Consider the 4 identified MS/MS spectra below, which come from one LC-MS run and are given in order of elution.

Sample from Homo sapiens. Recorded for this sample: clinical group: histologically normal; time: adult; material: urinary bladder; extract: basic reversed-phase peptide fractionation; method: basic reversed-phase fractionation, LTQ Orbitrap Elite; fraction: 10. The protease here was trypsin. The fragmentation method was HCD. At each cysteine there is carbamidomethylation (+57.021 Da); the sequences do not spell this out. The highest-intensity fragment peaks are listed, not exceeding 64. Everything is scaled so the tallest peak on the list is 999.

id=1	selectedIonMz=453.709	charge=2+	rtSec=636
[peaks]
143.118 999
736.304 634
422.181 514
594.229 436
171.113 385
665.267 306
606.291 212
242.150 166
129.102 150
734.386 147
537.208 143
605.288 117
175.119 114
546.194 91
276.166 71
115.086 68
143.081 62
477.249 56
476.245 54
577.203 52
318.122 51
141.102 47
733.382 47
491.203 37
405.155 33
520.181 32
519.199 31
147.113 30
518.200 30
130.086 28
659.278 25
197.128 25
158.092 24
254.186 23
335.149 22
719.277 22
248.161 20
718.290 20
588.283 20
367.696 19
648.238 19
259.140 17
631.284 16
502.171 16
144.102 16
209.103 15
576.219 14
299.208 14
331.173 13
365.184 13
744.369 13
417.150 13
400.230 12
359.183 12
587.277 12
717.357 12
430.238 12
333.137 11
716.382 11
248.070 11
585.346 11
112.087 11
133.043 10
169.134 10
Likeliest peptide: AVAAGN(deam)SCR (prob. 99%)
Chemical formula: C34H59N13O14S; Explained intensity: 74%
Fragment matches:
- 175.119: y1 +R
- 335.149: y2 +C
- 422.181: y3 +S
- 537.208: y4 +N(deam)
- 594.229: y5 +G
- 665.267: y6 +A
- 333.137: y6++
- 736.304: y7 +A
- 171.113: b2 +AV
- 242.150: b3 +A
- 158.092: y1-NH3
- 318.122: y2-NH3
- 405.155: y3-NH3
- 519.199: y4-H2O
- 520.181: y4-NH3
- 576.219: y5-H2O
- 577.203: y5-NH3
- 648.238: y6-NH3
- 718.290: y7-H2O
- 719.277: y7-NH3
- 143.118: a2
- 115.086: internal AA-CO
- 143.081: internal AA
- 248.070: internal SC
- 112.087: immonium R-NH3
- 133.043: immonium C(cam)

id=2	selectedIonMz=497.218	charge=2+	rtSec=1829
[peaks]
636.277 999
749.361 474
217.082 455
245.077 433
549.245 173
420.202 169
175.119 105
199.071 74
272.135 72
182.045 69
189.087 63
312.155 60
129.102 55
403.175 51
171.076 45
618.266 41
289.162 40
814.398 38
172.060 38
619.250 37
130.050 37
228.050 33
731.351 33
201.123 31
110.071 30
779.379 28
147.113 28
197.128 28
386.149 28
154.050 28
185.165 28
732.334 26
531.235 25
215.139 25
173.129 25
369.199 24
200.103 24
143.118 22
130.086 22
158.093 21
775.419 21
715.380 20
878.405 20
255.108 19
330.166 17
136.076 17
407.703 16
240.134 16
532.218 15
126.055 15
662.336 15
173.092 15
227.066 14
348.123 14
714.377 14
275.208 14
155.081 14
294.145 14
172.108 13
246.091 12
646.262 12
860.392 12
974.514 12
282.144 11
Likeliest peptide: N(deam)EISEMNR (prob. 99%)
Chemical formula: C38H64N12O17S; Explained intensity: 76%; Taxon: Homo sapiens
Fragment matches:
- 175.119: y1 +R
- 289.162: y2 +N
- 420.202: y3 +M
- 549.245: y4 +E
- 636.277: y5 +S
- 749.361: y6 +I
- 878.405: y7 +E
- 245.077: b2 +N(deam)E
- 158.093: y1-NH3
- 272.135: y2-NH3
- 403.175: y3-NH3
- 531.235: y4-H2O
- 532.218: y4-NH3
- 618.266: y5-H2O
- 619.250: y5-NH3
- 731.351: y6-H2O
- 732.334: y6-NH3
- 860.392: y7-H2O
- 227.066: b2-H2O
- 228.050: b2-NH3
- 217.082: a2
- 330.166: a3
- 173.129: internal IS-CO
- 201.123: internal IS
- 246.091: internal MN
- 348.123: internal SEM

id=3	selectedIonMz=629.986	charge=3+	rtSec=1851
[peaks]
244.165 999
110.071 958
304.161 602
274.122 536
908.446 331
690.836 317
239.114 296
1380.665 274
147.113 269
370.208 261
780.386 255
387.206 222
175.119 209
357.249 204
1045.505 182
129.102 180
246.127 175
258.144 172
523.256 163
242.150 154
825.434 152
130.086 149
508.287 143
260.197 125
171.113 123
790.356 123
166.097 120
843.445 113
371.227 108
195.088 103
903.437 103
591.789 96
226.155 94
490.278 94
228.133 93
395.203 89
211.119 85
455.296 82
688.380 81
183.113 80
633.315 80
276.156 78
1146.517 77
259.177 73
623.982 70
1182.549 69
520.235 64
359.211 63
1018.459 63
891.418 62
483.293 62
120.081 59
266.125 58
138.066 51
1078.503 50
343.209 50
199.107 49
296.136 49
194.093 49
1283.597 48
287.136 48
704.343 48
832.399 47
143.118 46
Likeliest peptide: HTGVIPTHHQFITN(deam)ER (prob. 99%)
Chemical formula: C83H126N26O25; Explained intensity: 51%; Taxon: Homo sapiens
Fragment matches:
- 175.119: y1 +R
- 304.161: y2 +E
- 520.235: y4 +TN(deam)
- 633.315: y5 +I
- 780.386: y6 +F
- 908.446: y7 +Q
- 1045.505: y8 +H
- 523.256: y8++
- 591.789: y9++ +H
- 1380.665: y11 +PT
- 690.836: y11++
- 239.114: b2 +HT
- 296.136: b3 +G
- 395.203: b4 +V
- 508.287: b5 +I
- 843.445: b8 +PTH
- 287.136: y2-NH3
- 891.418: y7-NH3
- 490.278: b5-H2O
- 688.380: b7-H2O
- 211.119: a2
- 623.982: precursor-H2O+++
- 171.113: internal PT-CO
- 199.107: internal PT
- 258.144: internal TGV
- 266.125: internal HQ
- 371.227: internal TGVI
- 110.071: immonium H
- 120.081: immonium F

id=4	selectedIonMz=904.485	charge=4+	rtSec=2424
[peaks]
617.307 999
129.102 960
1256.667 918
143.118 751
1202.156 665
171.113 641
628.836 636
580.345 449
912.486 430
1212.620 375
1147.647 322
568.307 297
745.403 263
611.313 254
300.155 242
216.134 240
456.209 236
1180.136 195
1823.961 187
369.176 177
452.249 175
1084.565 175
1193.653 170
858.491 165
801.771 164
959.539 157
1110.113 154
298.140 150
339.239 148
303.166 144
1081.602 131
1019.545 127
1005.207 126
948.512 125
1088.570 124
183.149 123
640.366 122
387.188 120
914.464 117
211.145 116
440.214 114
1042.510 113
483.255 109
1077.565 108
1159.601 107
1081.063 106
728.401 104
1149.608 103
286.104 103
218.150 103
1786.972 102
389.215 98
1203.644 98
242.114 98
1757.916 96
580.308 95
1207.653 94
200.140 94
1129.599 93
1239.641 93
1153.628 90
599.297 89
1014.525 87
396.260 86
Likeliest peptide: AVESSKPLSNAQPSGPLKPVGN(deam)AKPAETLKPMGNAK (prob. 99%)
Chemical formula: C157H264N44O51S; Explained intensity: 86%; Taxon: Homo sapiens
Fragment matches:
- 218.150: y2 +AK
- 389.215: y4 +GN
- 617.307: y6 +PM
- 745.403: y7 +K
- 858.491: y8 +L
- 959.539: y9 +T
- 1088.570: y10 +E
- 580.308: y11++ +A
- 1256.667: y12 +P
- 628.836: y12++
- 728.401: y14++ +AK
- 1823.961: y18
- 912.486: y18++
- 1081.602: y21++ +PLK
- 1110.113: y22++ +G
- 1153.628: y23++ +S
- 1202.156: y24++ +P
- 801.771: y24+++
- 1005.207: y30+++
- 171.113: b2 +AV
- 300.155: b3 +E
- 387.188: b4 +S
- 1084.565: b11
- 1212.620: b12 +Q
- 1180.136: b24++
- 129.102: y1-H2O
- 200.140: y2-H2O
- 1239.641: y12-NH3
- 1193.653: y24-NH3++
- 369.176: b4-H2O
- 456.209: b5-H2O
- 143.118: a2
- 183.149: internal PL-CO
- 211.145: internal PL
- 216.134: internal SK
- 242.114: internal PSG
- 298.140: internal PAE
- 303.166: internal SSK
- 339.239: internal KPL
- 396.260: internal GPLK
- 440.214: internal PVGN(deam)A
- 452.249: internal PSGPL
- 483.255: internal PLSNA
- 568.307: internal PVGN(deam)AK
- 580.345: internal PSGPLK
- 611.313: internal PLSNAQ
- 640.366: internal PAETLK